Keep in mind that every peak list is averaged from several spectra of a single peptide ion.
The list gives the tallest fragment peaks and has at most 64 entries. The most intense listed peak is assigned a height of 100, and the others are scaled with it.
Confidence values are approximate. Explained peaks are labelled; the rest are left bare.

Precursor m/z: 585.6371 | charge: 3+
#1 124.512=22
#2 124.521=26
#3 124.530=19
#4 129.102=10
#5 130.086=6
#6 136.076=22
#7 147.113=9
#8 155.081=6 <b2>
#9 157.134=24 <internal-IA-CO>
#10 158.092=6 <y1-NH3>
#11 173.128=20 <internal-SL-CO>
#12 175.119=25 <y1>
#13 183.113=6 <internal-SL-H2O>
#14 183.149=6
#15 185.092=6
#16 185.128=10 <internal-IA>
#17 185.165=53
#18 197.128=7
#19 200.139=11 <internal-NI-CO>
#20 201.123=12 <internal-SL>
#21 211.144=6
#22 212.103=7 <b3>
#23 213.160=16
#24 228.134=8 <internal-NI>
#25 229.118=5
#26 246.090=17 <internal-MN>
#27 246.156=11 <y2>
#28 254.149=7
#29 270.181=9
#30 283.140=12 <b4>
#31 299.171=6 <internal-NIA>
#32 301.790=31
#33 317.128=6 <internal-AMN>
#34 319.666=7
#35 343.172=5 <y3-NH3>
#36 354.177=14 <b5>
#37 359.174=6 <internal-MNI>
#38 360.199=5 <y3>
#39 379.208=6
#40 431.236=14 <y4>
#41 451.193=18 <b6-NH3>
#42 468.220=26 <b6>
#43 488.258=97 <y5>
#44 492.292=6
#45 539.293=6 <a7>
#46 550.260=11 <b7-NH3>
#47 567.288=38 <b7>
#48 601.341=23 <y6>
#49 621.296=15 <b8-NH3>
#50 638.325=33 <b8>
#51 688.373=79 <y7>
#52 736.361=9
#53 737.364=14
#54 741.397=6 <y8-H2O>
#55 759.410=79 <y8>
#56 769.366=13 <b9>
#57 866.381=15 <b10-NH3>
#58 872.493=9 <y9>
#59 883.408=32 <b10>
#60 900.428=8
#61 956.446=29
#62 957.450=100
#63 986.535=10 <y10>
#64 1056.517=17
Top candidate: PGGAANVAMNIASLGANAR
Estimated confidence: confident, 99%
Formula: C72H123N25O24S
Theoretical neutral mass: 1753.8894 Da
Share of listed intensity explained: 62%
Cleavages seen: 17 of 18
Source protein: Bifunctional protein HldE (hldE, P76658)
Residues the ladder does not order: P1-G2

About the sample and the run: Material from Escherichia coli was analysed. Precursors were fragmented using HCD.